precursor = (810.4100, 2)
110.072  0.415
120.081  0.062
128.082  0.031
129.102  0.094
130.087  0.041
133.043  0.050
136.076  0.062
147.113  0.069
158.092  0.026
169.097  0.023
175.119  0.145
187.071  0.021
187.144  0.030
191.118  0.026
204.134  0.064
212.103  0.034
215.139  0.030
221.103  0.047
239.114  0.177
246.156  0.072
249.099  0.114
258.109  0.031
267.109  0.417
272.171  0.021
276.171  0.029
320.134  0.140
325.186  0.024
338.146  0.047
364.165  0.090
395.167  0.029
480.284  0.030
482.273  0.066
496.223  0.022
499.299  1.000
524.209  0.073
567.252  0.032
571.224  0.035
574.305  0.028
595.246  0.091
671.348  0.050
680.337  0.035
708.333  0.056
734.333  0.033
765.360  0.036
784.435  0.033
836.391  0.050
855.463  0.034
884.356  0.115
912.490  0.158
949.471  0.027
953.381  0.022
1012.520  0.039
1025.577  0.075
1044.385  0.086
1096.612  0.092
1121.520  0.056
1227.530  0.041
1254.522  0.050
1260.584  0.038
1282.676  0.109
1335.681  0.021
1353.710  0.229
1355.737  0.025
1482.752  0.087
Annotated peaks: 175.119 is y1 +R; 499.299 is y4 +PNL; 671.348 is y6 +GD; 784.435 is y7 +I; 855.463 is y8 +A; 912.490 is y9 +G; 1025.577 is y10 +L; 1096.612 is y11 +A; 1282.676 is y13 +GE; 1353.710 is y14 +A; 1482.752 is y15 +E; 267.109 is b2 +HE; 338.146 is b3 +A; 395.167 is b4 +G; 524.209 is b5 +E; 595.246 is b6 +A; 708.333 is b7 +L; 765.360 is b8 +G; 836.391 is b9 +A; 949.471 is b10 +I; 1121.520 is b12 +GD; 158.092 is y1-NH3; 482.273 is y4-NH3; 249.099 is b2-H2O; 320.134 is b3-H2O; 239.114 is a2; 567.252 is a6; 680.337 is a7; 187.071 is internal GE; 212.103 is internal PN; 258.109 is internal EAG; 325.186 is internal PNL; 110.072 is imm(H)
Call: HEAGEALGAIGDPNLR [high, 99%]
Elemental formula: C68H110N22O24; Monoisotopic mass: 1618.8063 Da; Share of listed intensity explained: 74%; Backbone bonds with an ion: 12 of 15; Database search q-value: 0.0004; Observed mass: 1618.805 Da; Residues whose order the peaks leave open: G11-D12, P13-L15

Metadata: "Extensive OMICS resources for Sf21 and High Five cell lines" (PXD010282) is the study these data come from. Species listed for the study: Spodoptera frugiperda and Trichoplusia ni. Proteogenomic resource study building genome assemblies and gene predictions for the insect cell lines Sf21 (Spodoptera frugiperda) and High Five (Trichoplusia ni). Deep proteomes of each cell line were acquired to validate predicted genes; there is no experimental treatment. Recorded for this sample: strain: Sf21; material: cells; extract: tryptic peptides, high pH reversed-phase prefractionated; method: MaxQuant Andromeda peak list, HCD FTMS. Enzyme used for proteolysis: trypsin. Where isotope peaks gave a fragment's charge, it was converted to its singly charged m/z.